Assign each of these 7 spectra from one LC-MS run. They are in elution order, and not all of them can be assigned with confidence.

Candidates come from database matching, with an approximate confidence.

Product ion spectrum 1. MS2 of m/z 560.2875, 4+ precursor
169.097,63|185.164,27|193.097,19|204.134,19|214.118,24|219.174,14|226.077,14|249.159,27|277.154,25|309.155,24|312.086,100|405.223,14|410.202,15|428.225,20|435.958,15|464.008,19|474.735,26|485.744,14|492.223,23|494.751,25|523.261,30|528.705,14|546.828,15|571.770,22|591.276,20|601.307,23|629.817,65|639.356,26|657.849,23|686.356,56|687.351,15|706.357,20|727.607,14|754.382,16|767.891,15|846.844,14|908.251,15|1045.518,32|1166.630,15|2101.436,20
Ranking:
- IPAGTTYYLVNPH(cam)DHQNLK	possible, 40%
Peak assignments:
474.74,y7++
523.26,y8++
571.77,y9-NH3++
591.28,internal PAGTTY
629.82,y10++
639.36,y5
686.36,y11++
754.38,y6
767.89,y12++
1045.52,y8

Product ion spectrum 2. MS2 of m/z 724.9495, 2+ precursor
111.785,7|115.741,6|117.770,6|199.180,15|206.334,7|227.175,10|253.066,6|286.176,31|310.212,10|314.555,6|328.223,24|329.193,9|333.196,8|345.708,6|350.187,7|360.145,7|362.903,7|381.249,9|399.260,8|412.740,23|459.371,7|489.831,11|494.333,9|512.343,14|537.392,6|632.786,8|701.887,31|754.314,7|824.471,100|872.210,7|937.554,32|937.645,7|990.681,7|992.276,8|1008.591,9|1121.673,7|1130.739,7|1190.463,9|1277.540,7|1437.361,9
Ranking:
- LITLAIPVNK(cam)PGR	likely, 70%
Peak assignments:
199.18,a2
227.18,b2
286.18,internal TLA
310.21,b3-H2O
328.22,b3
329.19,y3
381.25,internal AIPV
399.26,internal ITLA
412.74,y7++
494.33,b5-H2O
512.34,b5
824.47,y7
937.55,y8
1008.59,y9
1121.67,y10

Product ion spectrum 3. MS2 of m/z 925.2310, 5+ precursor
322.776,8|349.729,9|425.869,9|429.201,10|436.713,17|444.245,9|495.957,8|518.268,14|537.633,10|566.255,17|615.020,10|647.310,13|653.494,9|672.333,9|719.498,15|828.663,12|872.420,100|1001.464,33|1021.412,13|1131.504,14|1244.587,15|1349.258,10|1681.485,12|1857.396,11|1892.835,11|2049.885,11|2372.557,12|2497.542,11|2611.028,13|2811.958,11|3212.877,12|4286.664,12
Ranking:
- RPSYTN(deam)GPQEIYIQQGNGIFGM(ox)IFPGC(cam)PSTYQEPQESQQR picked at isotope +2	possible, 55%
Peak assignments:
436.71,y7++
518.27,y4
566.26,b10++
647.31,y5
872.42,y7
1001.46,y8
1131.50,b10
1244.59,b11

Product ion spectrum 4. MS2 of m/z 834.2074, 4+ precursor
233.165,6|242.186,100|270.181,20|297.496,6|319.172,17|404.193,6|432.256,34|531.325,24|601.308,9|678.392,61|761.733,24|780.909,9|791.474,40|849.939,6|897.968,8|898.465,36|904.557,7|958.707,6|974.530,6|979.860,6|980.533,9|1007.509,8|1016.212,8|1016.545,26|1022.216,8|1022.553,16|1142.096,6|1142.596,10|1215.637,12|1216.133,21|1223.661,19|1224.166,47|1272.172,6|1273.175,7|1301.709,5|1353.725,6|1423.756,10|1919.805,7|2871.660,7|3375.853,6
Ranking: unknown

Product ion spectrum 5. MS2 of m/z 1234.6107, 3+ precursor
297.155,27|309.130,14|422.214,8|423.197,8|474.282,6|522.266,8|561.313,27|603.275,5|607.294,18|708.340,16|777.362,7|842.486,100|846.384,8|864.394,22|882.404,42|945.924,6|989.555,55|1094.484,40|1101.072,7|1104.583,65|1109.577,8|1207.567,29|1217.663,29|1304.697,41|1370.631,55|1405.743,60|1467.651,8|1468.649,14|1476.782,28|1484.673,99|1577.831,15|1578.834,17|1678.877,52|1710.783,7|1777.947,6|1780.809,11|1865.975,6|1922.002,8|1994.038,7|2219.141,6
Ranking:
- H(cam)NIGQTSSPDIYNPQAGSVTTATSLDFPALSWLR	possible, 50%
- (cam)-HNIGQTSSPDIYNPQAGSVTTATSLDFPALSWLR	unlikely, 20%
Peak assignments, assuming the first:
297.16,internal PQA
309.13,b2
422.21,b3
474.28,y3
561.31,y4
603.28,internal PDIYN
607.29,b5
708.34,b6
777.36,b7-H2O
842.49,y7
846.38,b15-H2O++
864.39,b8-H2O
882.40,b8
989.56,y8
1094.48,b10
1101.07,y21-NH3++
1104.58,y9
1109.58,y21++
1207.57,b11
1217.66,y10
1304.70,y11
1370.63,b12
1405.74,y12
1467.65,b13-NH3
1468.65,b13-NH3 isotope
1476.78,y13
1484.67,b13
1577.83,y14
1578.83,y14 isotope
1678.88,y15
1777.95,y16
1780.81,b16
1922.00,y18

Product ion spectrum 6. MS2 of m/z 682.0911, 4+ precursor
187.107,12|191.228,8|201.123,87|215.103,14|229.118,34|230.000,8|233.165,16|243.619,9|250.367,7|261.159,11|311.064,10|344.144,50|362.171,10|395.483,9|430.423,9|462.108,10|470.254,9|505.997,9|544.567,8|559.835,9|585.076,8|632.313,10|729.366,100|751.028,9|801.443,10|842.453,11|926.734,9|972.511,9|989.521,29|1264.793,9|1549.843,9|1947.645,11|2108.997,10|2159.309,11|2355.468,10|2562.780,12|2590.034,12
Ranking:
- DLDVFLSVVDM(ox)NEGALFLPHFNSK picked at isotope +2	probable, 90%
Calculated monoisotopic mass: 2722.3313 Da
Peak assignments:
187.11,internal SV
201.12,a2
215.10,internal DV
229.12,b2
233.17,internal FL-CO
261.16,internal FL
344.14,b3
362.17,internal DVF
632.31,y5
729.37,y6
842.45,y7
989.52,y8

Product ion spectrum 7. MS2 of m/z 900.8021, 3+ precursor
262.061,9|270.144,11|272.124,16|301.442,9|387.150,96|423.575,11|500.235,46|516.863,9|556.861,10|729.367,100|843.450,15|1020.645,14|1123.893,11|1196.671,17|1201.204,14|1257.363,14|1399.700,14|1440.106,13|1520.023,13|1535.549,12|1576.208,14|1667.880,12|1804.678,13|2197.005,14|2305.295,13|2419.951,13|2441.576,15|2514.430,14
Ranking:
- (carb)-DLDIFLSSVDINEGALLLPHFNSK	possible, 40%
Peak assignments:
272.12,b2
387.15,b3
500.24,b4
729.37,y6
1196.67,y11
1667.88,y15

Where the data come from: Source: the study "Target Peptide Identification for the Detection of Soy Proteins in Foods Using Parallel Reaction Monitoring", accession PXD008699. The sample comes from Glycine max. Protease used: trypsin. Fragment spectra were generated by HCD and measured on Q Exactive.